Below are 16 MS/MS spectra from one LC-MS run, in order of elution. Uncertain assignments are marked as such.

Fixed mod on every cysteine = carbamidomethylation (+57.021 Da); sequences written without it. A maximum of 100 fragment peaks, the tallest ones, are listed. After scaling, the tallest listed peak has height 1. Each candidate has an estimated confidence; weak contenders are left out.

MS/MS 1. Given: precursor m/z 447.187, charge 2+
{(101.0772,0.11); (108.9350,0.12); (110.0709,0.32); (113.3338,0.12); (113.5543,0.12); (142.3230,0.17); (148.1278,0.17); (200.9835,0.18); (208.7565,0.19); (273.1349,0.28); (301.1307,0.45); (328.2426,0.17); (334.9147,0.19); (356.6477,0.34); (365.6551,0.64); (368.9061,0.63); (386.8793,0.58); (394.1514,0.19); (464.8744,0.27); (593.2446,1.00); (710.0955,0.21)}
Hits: none found
Neutral mass: 892.359 Da

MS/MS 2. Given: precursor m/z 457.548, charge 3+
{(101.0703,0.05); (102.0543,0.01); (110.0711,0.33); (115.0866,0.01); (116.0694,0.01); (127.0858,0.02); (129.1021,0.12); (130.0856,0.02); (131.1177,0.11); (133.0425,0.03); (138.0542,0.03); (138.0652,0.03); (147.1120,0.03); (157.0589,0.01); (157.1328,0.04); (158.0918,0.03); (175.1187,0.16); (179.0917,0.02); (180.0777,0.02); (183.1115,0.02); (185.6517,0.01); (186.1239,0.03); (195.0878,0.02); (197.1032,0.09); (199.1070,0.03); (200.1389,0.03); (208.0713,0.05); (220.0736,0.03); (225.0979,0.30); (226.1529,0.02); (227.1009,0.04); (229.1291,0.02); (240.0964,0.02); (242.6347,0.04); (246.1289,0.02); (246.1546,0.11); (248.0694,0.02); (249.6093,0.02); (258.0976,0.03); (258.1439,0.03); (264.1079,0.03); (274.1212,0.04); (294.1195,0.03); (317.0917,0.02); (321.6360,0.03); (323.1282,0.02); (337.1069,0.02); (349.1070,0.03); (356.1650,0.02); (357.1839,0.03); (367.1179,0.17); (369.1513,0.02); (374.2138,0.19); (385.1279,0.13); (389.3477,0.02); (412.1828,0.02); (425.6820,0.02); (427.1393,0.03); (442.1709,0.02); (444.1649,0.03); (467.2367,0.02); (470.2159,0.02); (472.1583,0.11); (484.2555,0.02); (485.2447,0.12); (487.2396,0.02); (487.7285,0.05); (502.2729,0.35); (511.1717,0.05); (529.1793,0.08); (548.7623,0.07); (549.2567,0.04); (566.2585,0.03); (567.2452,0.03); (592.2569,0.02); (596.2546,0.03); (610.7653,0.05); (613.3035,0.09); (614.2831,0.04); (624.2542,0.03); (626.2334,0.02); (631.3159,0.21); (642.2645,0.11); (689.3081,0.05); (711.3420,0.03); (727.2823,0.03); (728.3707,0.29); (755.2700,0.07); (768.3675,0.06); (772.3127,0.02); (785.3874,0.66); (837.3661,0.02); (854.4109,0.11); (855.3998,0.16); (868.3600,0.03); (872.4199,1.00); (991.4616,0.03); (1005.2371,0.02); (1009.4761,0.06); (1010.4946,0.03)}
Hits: unidentified
Neutral mass: 1369.622 Da

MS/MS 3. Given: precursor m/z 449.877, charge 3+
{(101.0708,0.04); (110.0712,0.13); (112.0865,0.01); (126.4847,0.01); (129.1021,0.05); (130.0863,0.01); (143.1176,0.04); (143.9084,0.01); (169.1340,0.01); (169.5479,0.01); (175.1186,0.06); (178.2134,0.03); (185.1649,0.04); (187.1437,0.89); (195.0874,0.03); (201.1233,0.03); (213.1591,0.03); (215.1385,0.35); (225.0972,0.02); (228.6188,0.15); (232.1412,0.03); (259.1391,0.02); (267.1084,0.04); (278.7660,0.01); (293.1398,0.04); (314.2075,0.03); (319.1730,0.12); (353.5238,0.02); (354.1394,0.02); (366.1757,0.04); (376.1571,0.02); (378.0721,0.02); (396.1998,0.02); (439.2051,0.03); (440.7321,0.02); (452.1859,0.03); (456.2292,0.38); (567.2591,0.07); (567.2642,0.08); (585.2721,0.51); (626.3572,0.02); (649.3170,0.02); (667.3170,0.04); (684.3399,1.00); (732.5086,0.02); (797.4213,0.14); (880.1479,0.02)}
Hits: unidentified
Neutral mass: 1346.609 Da
Part of the spectrum fits: TLVEHSGR [z=2] - y1 175.1186, b2 215.1385, y2 232.1412, b3 314.2075, y3 319.1730, y4 456.2292, y5 585.2721, y6 684.3399, y7 797.4213

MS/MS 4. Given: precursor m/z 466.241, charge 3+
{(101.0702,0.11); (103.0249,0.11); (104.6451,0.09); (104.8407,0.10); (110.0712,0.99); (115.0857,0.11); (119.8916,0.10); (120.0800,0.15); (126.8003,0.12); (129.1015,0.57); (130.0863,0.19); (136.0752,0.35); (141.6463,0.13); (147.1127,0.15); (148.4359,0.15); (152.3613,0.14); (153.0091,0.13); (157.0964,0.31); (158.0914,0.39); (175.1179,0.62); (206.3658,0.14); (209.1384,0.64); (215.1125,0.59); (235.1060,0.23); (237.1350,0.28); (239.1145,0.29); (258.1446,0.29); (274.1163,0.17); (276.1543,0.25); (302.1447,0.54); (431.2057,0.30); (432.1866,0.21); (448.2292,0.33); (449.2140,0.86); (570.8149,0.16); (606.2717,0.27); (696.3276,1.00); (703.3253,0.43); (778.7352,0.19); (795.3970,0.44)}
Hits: no reliable match
Neutral mass: 1395.701 Da

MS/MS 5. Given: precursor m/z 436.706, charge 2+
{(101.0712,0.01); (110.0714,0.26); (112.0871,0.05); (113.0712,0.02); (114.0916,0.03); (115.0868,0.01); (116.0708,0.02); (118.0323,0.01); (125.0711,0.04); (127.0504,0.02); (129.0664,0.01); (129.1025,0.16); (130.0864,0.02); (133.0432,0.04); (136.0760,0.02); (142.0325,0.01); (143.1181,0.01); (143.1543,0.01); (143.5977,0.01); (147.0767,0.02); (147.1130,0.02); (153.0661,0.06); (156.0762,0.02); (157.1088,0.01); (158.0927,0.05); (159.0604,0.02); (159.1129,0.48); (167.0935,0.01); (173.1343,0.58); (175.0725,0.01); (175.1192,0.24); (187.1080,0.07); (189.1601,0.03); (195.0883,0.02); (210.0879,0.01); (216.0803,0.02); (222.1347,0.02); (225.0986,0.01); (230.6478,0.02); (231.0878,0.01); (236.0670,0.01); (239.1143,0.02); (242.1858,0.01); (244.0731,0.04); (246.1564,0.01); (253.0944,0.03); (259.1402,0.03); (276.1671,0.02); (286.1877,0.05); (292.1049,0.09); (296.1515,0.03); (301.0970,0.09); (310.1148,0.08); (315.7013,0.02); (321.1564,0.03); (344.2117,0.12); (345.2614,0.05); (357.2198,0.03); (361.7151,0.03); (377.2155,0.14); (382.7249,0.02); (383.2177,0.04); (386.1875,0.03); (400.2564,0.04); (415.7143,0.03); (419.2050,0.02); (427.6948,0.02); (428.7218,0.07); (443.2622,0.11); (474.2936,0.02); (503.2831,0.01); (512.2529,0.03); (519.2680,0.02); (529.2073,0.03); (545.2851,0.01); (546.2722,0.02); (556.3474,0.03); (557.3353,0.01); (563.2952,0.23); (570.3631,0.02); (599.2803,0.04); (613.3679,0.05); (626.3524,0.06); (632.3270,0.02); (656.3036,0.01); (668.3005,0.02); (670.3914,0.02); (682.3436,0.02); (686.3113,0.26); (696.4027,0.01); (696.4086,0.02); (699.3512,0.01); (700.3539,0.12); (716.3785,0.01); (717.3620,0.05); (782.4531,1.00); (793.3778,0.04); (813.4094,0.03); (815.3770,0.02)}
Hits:
1) GDHWTTR (0.95)
Molecular formula: C37H53N13O12
Bonds covered: 6 of 6
Neutral mass: 871.397 Da
Residues whose order the peaks leave open: none
What each peak is:
immonium H: 110.0714
immonium R-NH3: 112.0871
y1-H2O: 157.1088
y1-NH3: 158.0927
y1: 175.1192
y2-NH3: 259.1402
y2: 276.1671
b3-H2O: 292.1049
b3: 310.1148
y3: 377.2155
p-H2O(2+): 427.6948
y4-H2O: 545.2851
y4-NH3: 546.2722
y4: 563.2952
y5-H2O: 682.3436
y5: 700.3539
y6: 815.3770

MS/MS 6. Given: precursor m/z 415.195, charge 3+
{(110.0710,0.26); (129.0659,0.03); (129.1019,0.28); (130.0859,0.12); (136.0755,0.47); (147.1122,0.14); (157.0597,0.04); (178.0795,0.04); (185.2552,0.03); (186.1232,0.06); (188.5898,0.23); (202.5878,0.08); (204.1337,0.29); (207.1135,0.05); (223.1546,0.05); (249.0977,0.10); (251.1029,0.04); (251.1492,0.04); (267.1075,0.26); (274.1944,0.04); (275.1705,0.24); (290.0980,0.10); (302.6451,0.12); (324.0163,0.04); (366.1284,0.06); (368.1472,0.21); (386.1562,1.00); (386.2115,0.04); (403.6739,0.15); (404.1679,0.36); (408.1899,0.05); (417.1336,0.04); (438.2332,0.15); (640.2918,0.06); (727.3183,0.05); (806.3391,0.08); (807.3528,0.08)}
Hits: unidentified
Neutral mass: 1242.563 Da

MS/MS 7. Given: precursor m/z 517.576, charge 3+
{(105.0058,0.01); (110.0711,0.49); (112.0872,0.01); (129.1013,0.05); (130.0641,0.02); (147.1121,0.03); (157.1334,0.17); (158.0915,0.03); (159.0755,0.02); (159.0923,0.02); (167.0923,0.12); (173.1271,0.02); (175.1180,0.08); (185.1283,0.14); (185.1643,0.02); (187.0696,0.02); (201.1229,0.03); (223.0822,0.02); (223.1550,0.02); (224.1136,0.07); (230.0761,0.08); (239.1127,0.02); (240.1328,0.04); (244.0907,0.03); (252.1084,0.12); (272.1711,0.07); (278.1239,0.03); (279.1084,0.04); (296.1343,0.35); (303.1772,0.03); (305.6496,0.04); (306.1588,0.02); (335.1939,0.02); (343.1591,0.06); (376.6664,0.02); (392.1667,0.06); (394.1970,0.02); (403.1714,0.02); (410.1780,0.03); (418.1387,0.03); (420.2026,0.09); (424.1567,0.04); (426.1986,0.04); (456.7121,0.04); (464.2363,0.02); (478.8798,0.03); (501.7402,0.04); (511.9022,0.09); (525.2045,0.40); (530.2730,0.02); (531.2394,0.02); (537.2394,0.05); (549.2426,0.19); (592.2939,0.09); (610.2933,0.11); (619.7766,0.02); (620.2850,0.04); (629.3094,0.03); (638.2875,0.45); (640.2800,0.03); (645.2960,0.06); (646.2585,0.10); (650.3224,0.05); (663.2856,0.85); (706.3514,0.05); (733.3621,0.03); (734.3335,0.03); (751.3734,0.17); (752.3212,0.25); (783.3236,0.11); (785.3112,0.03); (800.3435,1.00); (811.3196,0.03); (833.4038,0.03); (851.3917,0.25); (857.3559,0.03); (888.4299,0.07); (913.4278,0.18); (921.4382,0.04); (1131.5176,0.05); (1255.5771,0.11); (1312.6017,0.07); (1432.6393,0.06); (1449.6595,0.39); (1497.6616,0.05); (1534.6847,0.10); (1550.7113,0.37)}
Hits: unknown
Neutral mass: 1549.706 Da

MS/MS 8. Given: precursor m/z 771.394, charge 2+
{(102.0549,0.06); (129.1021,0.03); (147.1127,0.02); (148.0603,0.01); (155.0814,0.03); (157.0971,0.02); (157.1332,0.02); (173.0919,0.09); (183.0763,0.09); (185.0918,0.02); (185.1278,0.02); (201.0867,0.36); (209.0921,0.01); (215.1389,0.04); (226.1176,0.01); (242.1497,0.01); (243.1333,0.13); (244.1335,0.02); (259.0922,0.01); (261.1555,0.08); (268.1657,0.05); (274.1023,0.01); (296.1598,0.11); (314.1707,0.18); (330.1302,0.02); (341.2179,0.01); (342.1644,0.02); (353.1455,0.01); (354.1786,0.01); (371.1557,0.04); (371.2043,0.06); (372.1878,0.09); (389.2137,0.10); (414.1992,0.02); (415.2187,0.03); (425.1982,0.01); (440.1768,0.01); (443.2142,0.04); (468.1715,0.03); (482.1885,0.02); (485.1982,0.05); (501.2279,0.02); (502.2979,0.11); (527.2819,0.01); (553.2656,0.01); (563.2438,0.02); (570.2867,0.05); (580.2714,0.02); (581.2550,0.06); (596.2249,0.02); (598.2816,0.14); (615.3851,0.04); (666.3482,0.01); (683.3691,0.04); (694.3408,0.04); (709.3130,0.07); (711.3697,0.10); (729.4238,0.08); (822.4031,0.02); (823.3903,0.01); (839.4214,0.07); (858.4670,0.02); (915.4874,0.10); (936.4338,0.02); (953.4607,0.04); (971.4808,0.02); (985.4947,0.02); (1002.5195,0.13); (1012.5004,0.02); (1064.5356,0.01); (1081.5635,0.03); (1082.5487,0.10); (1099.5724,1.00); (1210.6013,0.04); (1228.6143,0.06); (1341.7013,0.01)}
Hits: unknown
Neutral mass: 1540.773 Da

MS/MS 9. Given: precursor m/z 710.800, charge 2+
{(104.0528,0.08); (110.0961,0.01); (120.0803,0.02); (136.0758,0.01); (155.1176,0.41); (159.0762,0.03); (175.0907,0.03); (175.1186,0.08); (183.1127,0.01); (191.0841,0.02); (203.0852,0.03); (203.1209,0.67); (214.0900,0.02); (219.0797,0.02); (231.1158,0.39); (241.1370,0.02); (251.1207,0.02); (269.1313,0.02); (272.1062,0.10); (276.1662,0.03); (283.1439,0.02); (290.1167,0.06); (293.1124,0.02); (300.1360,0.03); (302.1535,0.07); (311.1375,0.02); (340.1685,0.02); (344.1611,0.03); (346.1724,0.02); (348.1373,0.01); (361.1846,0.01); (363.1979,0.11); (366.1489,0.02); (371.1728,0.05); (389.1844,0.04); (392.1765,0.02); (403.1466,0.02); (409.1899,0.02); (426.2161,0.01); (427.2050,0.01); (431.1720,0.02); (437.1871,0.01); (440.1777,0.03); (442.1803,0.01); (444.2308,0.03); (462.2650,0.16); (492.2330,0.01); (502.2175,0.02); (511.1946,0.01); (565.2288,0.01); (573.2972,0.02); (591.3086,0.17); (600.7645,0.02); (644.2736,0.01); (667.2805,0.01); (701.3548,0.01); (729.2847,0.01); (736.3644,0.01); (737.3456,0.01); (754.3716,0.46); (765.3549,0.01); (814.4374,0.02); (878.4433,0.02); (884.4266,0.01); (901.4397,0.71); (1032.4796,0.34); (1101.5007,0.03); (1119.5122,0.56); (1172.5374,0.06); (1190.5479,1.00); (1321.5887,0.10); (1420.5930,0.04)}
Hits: unknown
Neutral mass: 1419.585 Da

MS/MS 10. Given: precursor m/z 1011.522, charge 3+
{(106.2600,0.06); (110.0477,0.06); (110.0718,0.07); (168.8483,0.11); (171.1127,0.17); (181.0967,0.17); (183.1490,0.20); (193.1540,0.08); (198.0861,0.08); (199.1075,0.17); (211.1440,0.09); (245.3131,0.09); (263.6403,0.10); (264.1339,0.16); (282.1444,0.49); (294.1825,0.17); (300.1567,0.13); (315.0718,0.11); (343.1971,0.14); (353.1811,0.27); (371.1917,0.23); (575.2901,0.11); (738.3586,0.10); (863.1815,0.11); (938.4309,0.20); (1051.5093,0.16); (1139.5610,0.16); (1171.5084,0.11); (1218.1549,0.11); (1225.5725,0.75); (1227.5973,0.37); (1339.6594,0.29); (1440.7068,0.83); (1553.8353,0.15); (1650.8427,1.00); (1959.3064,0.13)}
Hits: no reliable match
Neutral mass: 3031.544 Da

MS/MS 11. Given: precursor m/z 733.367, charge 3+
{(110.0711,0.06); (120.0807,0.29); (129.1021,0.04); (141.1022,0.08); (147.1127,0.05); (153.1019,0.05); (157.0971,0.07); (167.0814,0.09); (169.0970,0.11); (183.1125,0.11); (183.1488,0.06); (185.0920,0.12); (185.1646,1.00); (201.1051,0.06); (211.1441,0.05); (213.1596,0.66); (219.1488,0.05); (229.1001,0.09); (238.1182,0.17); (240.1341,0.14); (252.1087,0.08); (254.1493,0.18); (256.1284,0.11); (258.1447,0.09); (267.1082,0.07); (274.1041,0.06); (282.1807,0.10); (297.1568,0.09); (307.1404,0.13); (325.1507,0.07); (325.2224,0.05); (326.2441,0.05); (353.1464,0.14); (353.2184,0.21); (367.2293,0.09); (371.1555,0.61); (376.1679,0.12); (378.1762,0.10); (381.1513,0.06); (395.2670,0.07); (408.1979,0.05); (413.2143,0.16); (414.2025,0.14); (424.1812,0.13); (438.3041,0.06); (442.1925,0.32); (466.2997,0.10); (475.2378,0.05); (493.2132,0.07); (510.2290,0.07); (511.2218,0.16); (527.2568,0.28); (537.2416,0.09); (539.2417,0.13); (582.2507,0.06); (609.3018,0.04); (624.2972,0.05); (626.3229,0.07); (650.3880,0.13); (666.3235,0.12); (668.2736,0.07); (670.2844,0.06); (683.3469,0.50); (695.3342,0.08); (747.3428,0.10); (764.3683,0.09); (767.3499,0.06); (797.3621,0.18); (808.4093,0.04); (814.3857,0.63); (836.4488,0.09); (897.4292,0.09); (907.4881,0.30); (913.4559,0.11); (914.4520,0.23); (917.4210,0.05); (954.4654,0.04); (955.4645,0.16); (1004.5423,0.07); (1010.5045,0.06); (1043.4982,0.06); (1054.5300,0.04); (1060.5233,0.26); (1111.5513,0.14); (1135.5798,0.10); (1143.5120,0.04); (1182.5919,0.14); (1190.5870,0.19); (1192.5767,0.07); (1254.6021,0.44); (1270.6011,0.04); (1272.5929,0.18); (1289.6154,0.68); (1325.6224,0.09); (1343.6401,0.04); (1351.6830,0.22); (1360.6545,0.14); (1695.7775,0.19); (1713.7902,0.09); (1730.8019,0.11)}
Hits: unassigned
Neutral mass: 2197.079 Da

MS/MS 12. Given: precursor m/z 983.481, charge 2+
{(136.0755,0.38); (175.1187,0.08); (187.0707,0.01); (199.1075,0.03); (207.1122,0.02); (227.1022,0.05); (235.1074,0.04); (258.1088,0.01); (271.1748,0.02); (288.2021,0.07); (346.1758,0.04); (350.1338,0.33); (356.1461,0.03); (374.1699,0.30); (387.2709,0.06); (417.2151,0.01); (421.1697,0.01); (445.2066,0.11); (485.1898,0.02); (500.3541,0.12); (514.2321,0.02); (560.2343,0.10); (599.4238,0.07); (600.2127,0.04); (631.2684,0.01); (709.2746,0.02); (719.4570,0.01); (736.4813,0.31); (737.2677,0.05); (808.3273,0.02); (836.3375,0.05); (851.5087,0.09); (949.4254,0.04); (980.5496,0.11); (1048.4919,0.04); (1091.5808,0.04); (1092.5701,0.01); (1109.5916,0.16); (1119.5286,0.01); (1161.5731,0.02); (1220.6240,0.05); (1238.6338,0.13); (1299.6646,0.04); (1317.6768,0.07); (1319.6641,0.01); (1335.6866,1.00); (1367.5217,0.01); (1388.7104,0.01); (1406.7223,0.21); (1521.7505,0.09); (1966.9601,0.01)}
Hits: not identified
Neutral mass: 1964.947 Da

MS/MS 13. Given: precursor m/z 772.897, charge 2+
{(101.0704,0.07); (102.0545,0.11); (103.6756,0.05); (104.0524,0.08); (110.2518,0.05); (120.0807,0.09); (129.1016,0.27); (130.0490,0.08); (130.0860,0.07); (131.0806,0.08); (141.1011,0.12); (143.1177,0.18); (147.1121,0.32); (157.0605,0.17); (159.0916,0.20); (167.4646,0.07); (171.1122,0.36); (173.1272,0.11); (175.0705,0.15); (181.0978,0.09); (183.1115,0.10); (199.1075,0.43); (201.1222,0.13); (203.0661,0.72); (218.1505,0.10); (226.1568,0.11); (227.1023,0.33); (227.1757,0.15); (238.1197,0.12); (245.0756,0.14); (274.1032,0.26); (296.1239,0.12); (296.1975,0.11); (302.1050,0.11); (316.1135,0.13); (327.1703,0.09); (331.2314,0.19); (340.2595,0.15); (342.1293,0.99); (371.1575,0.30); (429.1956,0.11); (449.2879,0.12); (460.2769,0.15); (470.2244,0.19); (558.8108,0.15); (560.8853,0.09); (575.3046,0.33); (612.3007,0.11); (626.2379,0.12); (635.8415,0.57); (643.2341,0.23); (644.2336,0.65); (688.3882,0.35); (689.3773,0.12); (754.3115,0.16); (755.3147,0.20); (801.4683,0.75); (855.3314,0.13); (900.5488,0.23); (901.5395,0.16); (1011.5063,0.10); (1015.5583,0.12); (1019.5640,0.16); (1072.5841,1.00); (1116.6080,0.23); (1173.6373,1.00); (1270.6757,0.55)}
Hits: unidentified
Neutral mass: 1543.779 Da

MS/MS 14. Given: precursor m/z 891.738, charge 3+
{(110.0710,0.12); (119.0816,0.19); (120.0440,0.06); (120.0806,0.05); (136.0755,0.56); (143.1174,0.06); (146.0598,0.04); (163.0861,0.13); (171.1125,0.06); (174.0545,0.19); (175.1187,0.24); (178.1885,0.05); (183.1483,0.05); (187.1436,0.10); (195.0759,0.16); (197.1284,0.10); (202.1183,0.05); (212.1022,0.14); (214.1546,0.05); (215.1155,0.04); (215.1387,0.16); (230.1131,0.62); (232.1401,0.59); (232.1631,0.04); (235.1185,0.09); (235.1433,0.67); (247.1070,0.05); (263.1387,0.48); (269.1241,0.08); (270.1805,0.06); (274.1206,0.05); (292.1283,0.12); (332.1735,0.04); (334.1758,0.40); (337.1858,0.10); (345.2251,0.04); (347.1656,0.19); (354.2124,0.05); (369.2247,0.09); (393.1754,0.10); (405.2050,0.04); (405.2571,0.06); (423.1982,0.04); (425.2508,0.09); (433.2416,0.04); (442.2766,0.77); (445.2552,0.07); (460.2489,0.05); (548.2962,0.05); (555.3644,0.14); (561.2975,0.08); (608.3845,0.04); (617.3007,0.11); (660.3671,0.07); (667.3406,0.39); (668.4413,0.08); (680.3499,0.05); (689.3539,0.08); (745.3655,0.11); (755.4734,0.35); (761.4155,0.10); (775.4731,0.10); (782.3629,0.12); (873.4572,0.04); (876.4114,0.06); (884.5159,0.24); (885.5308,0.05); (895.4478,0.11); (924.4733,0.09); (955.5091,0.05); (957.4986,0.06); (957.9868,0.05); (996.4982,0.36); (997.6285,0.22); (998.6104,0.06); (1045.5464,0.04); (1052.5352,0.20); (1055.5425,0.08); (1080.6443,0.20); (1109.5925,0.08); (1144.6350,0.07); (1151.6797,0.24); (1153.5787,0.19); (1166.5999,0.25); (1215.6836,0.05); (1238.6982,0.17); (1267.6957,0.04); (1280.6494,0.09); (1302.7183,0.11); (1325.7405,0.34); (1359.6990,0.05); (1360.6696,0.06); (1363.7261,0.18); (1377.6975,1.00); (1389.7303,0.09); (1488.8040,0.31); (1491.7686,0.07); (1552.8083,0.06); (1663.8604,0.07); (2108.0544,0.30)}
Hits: unassigned
Neutral mass: 2672.192 Da

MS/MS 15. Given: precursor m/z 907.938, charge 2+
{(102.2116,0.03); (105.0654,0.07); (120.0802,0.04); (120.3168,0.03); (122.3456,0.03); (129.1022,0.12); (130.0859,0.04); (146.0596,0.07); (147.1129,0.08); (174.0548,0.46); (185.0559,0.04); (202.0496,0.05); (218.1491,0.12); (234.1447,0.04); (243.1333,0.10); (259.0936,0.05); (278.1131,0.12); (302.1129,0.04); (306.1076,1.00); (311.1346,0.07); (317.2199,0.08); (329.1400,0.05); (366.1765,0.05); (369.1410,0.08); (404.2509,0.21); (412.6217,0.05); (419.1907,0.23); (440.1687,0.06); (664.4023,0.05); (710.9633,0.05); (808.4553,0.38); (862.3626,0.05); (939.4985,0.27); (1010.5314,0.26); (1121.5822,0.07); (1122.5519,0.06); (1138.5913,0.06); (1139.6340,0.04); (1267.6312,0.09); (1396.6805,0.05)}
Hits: unidentified
Neutral mass: 1813.861 Da

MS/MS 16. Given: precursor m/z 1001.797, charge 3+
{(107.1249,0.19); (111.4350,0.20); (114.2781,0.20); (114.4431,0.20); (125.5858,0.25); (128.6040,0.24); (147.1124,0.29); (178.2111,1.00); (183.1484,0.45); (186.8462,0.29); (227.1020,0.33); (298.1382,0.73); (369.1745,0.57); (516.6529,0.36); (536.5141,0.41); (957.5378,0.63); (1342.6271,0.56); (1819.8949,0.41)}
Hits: unknown
Neutral mass: 3002.369 Da

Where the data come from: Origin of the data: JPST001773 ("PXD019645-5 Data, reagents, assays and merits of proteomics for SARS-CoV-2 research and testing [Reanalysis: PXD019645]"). Proteolysis was carried out with trypsin. Tandem mass spectra were obtained on Orbitrap Fusion Lumos.